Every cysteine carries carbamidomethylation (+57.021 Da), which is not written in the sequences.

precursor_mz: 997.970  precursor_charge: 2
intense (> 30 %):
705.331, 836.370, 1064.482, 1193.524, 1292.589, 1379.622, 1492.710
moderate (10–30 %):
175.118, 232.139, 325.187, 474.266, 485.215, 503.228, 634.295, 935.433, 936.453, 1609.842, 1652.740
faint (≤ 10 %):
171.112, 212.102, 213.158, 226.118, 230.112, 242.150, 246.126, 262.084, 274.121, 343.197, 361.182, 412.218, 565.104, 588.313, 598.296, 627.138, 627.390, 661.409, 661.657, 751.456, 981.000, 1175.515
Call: LGATCLSVEEVMACLEGR (secure, 99%)
Elemental formula: C81H139N23O29S3
Theoretical neutral mass: 1993.9271 Da
Fragment matches: b2 at 171.112; y1 at 175.118; int(GAT-H2O) at 212.102; int(GAT) at 230.112; y2 at 232.139; b3 at 242.150; int(CL-CO) at 246.126; int(TC) at 262.084; int(CL) at 274.121; b4-H2O at 325.187; b4 at 343.197; y3 at 361.182; y4 at 474.266; b5-H2O at 485.215; b5 at 503.228; b6-H2O at 598.296; y5 at 634.295; y6 at 705.331; y7 at 836.370; y8 at 935.433; y9 at 1064.482; y10-H2O at 1175.515; y10 at 1193.524; y11 at 1292.589; y12 at 1379.622; y13 at 1492.710; y14 at 1652.740

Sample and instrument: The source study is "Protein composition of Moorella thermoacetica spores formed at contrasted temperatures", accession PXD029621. The analysed material came from Moorella thermoacetica ATCC 39073. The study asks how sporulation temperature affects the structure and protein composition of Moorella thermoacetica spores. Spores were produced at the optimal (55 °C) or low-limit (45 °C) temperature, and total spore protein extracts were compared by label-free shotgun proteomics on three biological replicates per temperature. Sample details: strain: ATCC 39073; material: spores; treatment: sporulation at 55 °C; medium: meat liver agar; extract: total spore protein extract. The protein sample was treated with trypsin for digestion. The instrument in this experiment was Exactive Plus; ions were fragmented by HCD.